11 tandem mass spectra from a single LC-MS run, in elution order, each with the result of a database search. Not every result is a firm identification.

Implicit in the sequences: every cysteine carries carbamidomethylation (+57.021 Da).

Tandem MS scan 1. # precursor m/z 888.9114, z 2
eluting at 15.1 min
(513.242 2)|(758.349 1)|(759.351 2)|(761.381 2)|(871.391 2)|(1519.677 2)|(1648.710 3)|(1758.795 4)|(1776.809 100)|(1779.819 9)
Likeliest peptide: KEEEELEEAEEERK - 0.90
Mods: none
Elemental formula: C72H117N19O33
Monoisotopic mass: 1775.8061 Da
Explained intensity: 86%
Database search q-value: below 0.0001
Observed mass: 1775.808 Da
Peak annotations:
758.349	b6
761.381	y6
1519.677	y12
1648.710	y13
1776.809	parent

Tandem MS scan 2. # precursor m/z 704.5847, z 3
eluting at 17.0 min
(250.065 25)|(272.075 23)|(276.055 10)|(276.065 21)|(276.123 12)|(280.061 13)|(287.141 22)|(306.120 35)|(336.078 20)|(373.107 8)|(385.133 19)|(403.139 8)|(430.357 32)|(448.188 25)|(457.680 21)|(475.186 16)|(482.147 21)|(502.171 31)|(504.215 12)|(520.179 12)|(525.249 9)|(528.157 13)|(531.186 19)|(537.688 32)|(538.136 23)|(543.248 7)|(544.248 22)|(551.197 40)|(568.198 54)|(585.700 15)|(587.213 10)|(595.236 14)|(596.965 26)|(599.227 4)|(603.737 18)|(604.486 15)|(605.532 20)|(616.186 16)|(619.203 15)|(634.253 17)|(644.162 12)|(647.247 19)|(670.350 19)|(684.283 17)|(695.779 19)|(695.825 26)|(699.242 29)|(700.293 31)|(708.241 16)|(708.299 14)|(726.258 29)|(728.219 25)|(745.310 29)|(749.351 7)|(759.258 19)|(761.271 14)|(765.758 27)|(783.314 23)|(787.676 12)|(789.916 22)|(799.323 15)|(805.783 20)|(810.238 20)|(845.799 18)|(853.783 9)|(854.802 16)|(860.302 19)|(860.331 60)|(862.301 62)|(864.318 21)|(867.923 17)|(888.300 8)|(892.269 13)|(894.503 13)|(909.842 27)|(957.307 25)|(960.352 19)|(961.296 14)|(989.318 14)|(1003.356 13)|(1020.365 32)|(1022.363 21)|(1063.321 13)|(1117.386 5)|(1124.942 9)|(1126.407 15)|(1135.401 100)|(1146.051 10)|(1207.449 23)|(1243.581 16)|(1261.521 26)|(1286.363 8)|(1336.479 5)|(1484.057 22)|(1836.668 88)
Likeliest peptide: DCLDGTDEADCDSDSDGHK - 0.90
Mods: only the fixed ones
Elemental formula: C78H118N24O41S2
Monoisotopic mass: 2110.7328 Da
Explained intensity: 29%
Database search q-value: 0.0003
Observed mass: 2110.732 Da
Peak annotations:
276.065	b2
502.171	y9-NH3 2+
525.249	y5-H2O
543.248	y5
568.198	y10 2+
745.310	y7
759.258	b7-H2O
853.783	y16-NH3 2+
860.331	y8
862.301	y16 2+
888.300	b8-H2O
909.842	y17-H2O 2+
1003.356	y9-NH3
1020.365	y9
1117.386	y10-H2O
1135.401	y10
1836.668	y17

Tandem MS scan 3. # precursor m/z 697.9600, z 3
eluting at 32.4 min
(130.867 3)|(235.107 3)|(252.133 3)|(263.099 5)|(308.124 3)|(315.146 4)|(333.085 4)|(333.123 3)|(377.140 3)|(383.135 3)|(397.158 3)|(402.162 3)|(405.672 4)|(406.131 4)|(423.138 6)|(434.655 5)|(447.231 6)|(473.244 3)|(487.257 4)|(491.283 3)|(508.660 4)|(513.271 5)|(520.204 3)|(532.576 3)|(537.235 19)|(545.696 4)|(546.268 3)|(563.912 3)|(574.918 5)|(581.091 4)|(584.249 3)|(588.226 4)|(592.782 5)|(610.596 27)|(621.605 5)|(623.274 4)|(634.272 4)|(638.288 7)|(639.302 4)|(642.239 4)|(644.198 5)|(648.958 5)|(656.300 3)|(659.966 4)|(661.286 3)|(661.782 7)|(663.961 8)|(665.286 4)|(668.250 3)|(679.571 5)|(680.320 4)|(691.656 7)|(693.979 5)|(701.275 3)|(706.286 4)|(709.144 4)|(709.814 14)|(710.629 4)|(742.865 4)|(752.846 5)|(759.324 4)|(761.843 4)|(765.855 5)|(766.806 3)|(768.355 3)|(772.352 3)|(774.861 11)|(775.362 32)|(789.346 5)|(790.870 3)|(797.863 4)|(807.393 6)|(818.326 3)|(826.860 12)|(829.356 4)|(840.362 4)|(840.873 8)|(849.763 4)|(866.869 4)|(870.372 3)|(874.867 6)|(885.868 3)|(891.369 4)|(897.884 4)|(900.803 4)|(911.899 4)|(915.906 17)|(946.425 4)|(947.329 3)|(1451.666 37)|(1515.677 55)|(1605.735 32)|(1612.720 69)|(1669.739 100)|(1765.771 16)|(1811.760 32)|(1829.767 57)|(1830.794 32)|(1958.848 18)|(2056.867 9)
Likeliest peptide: DFCGPPPHLM[Oxidation]NGDTM[Oxidation]GGTR - 0.98
Mods: oxidation on M10 and oxidation on M15
Elemental formula: C85H130N26O30S3
Monoisotopic mass: 2090.8608 Da
Explained intensity: 57%
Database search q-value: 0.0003
Observed mass: 2090.858 Da
Peak annotations:
235.107	a2
252.133	int. GPP
263.099	b2
397.158	y8-NH3 2+
405.672	y8 2+
423.138	b3
473.244	y5-CH4SO
537.235	y5
584.249	y11-NH3 2+
610.596	y17 3+
638.288	y6
661.286	y12 2+
709.814	y13 2+
797.863	y15-H2O 2+
826.860	y16-NH3 2+
1451.666	y14-CH4SO
1515.677	y14
1605.735	y16-CH4SO
1612.720	y15
1669.739	y16
1765.771	y17-CH4SO
1811.760	y17-H2O
1829.767	y17
1958.848	y18-H2O

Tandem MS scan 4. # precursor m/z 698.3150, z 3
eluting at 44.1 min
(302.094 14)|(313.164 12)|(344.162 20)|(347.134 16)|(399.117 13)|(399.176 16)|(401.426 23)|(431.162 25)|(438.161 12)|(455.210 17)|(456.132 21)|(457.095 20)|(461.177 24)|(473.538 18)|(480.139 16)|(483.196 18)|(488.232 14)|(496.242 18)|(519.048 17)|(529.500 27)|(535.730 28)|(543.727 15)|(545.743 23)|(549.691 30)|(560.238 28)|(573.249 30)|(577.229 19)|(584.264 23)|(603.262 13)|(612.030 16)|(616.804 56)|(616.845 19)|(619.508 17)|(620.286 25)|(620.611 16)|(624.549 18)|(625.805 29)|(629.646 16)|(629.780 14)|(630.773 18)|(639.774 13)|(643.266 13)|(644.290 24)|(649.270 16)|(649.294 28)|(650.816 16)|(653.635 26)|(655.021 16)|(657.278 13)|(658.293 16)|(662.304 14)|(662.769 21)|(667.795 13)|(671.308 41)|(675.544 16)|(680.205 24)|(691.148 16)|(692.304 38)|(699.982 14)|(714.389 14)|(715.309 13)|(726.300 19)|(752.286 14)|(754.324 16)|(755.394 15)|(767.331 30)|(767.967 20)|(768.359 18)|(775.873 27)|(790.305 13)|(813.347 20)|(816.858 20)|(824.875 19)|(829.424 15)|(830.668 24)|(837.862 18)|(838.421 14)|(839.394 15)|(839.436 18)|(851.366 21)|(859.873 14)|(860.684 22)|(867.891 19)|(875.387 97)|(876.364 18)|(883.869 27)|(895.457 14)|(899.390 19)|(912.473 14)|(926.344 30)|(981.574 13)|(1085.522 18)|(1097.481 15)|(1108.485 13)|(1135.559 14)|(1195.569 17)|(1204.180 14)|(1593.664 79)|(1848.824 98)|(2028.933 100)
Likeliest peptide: M[Oxidation]PVTDGDEPHSSAWATTFK - 0.90
Mods: oxidation on M1
Elemental formula: C91H133N23O32S
Monoisotopic mass: 2091.9208 Da
Explained intensity: 17%
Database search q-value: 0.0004
Observed mass: 2091.923 Da
Peak annotations:
344.162	b3
496.242	b5-CH4SO
560.238	b5
616.804	y11 2+
692.304	parent-H2O 3+
824.875	y15 2+
875.387	y16 2+
1135.559	y10
1848.824	y17

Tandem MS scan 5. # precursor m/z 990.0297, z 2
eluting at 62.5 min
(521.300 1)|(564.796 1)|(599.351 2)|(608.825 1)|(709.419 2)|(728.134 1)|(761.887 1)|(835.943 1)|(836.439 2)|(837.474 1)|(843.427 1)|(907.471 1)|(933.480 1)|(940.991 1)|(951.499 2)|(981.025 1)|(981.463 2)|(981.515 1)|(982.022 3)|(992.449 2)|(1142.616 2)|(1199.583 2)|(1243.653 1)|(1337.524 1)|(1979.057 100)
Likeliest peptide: VPLFAAHTNPPAELSSSLK - 0.90
Mods: none
Elemental formula: C90H143N23O27
Monoisotopic mass: 1978.0524 Da
Explained intensity: 86%
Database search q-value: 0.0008
Observed mass: 1978.045 Da
Peak annotations:
521.300	y5
564.796	b11-NH3 2+
599.351	b6
608.825	b12 2+
761.887	y15 2+
837.474	b8
933.480	b9-H2O
951.499	b9
981.025	parent-H2O 2+
981.515	parent-NH3 2+
1142.616	y11
1243.653	y12
1979.057	parent

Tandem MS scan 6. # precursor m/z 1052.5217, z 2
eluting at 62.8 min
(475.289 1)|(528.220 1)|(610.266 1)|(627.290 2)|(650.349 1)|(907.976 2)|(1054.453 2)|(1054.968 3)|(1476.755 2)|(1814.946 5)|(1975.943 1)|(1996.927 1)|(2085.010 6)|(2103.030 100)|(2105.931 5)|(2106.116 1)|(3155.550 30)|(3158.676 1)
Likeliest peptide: KHLGDDTQDYAPLQFLDK - 0.60
Observed mass: 2103.029 Da
Peak annotations:
650.349	y5
1975.943	y17

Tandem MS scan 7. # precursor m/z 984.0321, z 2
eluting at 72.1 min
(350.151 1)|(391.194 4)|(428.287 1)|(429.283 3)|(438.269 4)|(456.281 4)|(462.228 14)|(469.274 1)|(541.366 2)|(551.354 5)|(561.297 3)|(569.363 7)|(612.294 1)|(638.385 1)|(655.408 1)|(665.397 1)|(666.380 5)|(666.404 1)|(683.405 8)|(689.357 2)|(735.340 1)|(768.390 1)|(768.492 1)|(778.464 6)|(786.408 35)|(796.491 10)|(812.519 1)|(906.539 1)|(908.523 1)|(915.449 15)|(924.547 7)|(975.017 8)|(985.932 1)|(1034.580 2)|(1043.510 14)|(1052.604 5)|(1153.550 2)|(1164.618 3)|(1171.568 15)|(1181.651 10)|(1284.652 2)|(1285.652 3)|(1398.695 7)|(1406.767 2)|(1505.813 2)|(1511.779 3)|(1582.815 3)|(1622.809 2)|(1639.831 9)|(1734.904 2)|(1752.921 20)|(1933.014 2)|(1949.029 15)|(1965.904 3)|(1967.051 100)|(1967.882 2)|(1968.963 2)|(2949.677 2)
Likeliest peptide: TLLGALNLQQEPQVATDR - 0.95
Mods: none
Elemental formula: C84H143N25O29
Monoisotopic mass: 1966.0484 Da
Explained intensity: 88%
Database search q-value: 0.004
Observed mass: 1966.050 Da
Peak annotations:
391.194	y3
428.287	a5
438.269	b5-H2O
456.281	b5
462.228	y4
469.274	int. LNLQ
541.366	a6
551.354	b6-H2O
561.297	y5
569.363	b6
612.294	int. PQVATD
655.408	a7
665.397	b7-H2O
666.380	b7-NH3
683.405	b7
689.357	y6
768.390	y7-H2O
768.492	a8
786.408	y7
796.491	b8
906.539	b9-H2O
915.449	y8
924.547	b9
975.017	parent-H2O 2+
1043.510	y9
1052.604	b10
1153.550	y10-H2O
1164.618	b11-NH3
1171.568	y10
1181.651	b11
1284.652	y11
1285.652	y11 isotope
1398.695	y12
1406.767	b13
1511.779	y13
1582.815	y14
1622.809	y15-NH3
1639.831	y15
1734.904	y16-H2O
1752.921	y16
1967.051	parent

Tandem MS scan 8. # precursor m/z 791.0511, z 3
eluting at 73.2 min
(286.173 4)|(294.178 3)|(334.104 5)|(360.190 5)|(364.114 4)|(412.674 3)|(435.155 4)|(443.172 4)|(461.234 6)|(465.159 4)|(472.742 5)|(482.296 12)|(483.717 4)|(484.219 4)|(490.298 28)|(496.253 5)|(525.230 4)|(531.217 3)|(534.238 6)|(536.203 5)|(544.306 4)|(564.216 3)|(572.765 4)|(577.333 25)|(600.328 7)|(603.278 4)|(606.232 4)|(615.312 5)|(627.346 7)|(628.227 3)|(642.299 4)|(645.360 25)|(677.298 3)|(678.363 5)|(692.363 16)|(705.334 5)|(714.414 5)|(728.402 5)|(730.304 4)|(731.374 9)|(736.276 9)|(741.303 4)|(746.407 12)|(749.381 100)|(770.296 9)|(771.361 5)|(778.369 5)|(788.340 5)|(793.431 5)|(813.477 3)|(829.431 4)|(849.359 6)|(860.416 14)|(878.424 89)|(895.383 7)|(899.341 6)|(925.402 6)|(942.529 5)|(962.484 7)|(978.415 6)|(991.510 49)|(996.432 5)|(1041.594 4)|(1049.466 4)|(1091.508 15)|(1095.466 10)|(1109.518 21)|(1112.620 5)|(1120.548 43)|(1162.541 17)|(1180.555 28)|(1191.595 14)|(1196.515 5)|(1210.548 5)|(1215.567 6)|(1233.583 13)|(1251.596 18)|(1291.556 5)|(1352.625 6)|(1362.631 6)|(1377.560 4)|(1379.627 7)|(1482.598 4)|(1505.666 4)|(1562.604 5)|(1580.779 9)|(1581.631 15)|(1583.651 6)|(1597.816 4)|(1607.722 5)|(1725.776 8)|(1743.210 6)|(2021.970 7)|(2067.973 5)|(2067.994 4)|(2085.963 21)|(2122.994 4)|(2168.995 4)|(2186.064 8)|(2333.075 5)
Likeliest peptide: IATPVYTTDM[Oxidation]AAELEGDSPVFK - 0.99
Mods: oxidation on M10
Elemental formula: C105H163N23O37S
Monoisotopic mass: 2370.1301 Da
Explained intensity: 66%
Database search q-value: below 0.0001
Observed mass: 2370.131 Da
Peak annotations:
286.173	b3
294.178	y2
334.104	int. DM[Oxidation]A
360.190	int. PVY
364.114	int. TDM[Oxidation]
435.155	int. TDM[Oxidation]A
482.296	b5
490.298	y4
496.253	y9 2+
577.333	y5
627.346	b6-H2O
645.360	b6
692.363	y6
705.334	y13 2+
728.402	b7-H2O
731.374	y7-H2O
746.407	b7
749.381	y7
860.416	y8-H2O
878.424	y8
962.484	b9
991.510	y9
1091.508	b10-H2O
1109.518	b10
1120.548	y10
1162.541	b11-H2O
1180.555	b11
1191.595	y11
1233.583	b12-H2O
1251.596	b12
1362.631	b13-H2O
1607.722	y15-H2O
2021.970	y19-CH4SO
2067.973	y19-H2O
2085.963	y19
2168.995	y20-H2O

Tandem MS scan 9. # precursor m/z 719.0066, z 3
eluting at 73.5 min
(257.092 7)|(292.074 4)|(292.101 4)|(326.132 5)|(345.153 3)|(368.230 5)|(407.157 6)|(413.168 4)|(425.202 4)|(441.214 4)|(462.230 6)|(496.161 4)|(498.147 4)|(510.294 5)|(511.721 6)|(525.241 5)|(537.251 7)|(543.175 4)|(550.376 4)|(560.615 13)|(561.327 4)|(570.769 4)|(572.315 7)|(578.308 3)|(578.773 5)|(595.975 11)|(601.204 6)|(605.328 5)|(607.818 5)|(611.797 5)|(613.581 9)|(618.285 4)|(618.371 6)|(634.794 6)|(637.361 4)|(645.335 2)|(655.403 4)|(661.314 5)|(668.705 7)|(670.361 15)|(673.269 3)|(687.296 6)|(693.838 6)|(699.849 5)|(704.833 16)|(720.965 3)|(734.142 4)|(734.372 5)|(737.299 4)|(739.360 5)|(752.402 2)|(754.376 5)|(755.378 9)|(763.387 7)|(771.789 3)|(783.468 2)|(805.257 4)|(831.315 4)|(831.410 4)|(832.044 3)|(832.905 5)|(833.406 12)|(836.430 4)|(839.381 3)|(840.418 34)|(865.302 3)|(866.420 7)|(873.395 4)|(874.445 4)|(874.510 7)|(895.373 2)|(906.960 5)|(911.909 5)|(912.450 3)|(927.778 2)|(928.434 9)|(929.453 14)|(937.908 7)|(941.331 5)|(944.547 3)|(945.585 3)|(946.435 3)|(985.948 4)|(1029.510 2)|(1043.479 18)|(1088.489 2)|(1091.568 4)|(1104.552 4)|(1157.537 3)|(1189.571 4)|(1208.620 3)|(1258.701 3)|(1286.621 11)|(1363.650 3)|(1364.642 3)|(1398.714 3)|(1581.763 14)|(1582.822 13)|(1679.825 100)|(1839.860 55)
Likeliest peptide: AIMCPGQLQLDHGEFWPR - 0.99
Mods: only the fixed ones
Elemental formula: C96H143N27O26S2
Monoisotopic mass: 2154.0139 Da
Explained intensity: 36%
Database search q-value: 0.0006
Observed mass: 2153.998 Da
Peak annotations:
578.773	y9 2+
605.328	y4
734.372	y5
754.376	y12-H2O 2+
763.387	y12 2+
831.410	y14-H2O 2+
840.418	y14 2+
911.909	y15-NH3 2+
928.434	y7
985.948	y16 2+
1043.479	y8
1364.642	b12
1679.825	y14
1839.860	y15

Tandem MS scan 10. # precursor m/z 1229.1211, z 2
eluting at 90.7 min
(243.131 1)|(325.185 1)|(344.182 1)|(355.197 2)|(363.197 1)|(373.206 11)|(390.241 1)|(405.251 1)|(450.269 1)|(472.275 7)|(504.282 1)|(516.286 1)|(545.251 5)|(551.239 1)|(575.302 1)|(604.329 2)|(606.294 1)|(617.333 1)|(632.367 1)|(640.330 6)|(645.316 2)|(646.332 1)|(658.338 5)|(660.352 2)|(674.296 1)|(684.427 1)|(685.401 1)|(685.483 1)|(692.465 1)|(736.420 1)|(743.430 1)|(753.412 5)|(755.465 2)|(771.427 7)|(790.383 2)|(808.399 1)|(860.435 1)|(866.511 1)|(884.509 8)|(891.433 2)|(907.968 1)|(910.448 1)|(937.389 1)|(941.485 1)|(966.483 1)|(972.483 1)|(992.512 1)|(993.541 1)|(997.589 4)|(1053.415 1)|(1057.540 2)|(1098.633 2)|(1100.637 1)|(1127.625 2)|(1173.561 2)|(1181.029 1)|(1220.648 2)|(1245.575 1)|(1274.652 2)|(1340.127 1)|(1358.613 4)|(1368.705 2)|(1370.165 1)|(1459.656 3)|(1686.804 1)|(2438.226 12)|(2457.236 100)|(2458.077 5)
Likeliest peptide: TIEIGMYTGYNTLNMALVVPEK - 0.90
Mods: none
Elemental formula: C110H177N25O34S2
Monoisotopic mass: 2456.2331 Da
Explained intensity: 53%
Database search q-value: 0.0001
Observed mass: 2456.228 Da
Peak annotations:
344.182	b3
355.197	y3-H2O
373.206	y3
472.275	y4
617.333	a6
645.316	b6
684.427	y6
755.465	y7
790.383	b7-H2O
808.399	b7
891.433	b8-H2O
972.483	y17 2+
1057.540	y19 2+
2457.236	parent

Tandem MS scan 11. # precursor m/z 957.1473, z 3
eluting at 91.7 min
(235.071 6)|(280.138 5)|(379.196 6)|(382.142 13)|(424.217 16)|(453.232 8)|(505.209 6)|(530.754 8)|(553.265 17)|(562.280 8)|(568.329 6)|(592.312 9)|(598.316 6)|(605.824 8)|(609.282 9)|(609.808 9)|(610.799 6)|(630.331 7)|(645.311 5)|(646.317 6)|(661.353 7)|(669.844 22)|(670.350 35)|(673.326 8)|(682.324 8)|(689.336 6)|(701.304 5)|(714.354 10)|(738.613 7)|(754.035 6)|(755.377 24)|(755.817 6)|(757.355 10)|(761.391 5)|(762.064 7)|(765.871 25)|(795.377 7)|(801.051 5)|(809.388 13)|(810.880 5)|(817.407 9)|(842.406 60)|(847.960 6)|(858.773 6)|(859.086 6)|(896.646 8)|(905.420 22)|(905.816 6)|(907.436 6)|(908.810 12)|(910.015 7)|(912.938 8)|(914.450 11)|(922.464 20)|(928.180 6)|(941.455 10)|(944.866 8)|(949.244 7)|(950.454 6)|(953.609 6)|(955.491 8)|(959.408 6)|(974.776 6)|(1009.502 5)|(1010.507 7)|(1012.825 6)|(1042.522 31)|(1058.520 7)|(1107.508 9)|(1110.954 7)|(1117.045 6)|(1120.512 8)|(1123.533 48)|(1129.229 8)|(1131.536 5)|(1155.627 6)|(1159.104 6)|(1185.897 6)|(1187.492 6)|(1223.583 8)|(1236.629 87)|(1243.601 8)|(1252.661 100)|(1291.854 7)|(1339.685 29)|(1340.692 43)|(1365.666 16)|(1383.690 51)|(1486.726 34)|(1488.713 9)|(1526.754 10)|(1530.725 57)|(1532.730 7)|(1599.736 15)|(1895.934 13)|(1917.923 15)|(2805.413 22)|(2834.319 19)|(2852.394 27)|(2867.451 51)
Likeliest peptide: [Gln->pyro-Glu]-QLAQGKPSESNIFM[Oxidation]SPISISSAFAMTK - 0.99
Mods: cyclisation to pyroglutamate on the N-terminus and oxidation on M14
Elemental formula: C126H201N31O41S2
Monoisotopic mass: 2868.4038 Da
Explained intensity: 60%
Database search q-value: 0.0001
Observed mass: 2868.420 Da
Peak annotations:
379.196	y3
382.142	int. FM[Oxidation]S
424.217	b4
553.265	b11-H2O 2+
562.280	b11 2+
592.312	b6-NH3
609.808	b12-H2O 2+
661.353	y13-H2O 2+
670.350	y13 2+
755.377	y7
757.355	b14-NH3 2+
765.871	b14 2+
809.388	b15 2+
817.407	y15 2+
842.406	y8
905.420	b9-NH3
914.450	b17 2+
922.464	b9
955.491	y9
1009.502	b10
1010.507	b10 isotope
1042.522	y10
1123.533	b11
1155.627	y11
1223.583	y23 2+
1236.629	b12
1252.661	y12
1339.685	y13
1340.692	y13 isotope
1365.666	b13-H2O
1383.690	b13
1486.726	y14
1530.725	b14
1599.736	b15-H2O

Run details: The study characterises the proteome of rainbow trout coelomic fluid and looks for proteins that explain why salmonid eggs stay viable after ovulation. Coelomic fluid from three salmonid species was compared with ovarian fluid from non-salmonid fishes. Rainbow trout coelomic fluid was also fractionated by gel filtration and anion exchange, and the fractions that preserved egg viability were analysed. Digestion was done with trypsin. These spectra were measured on timsTOF Pro.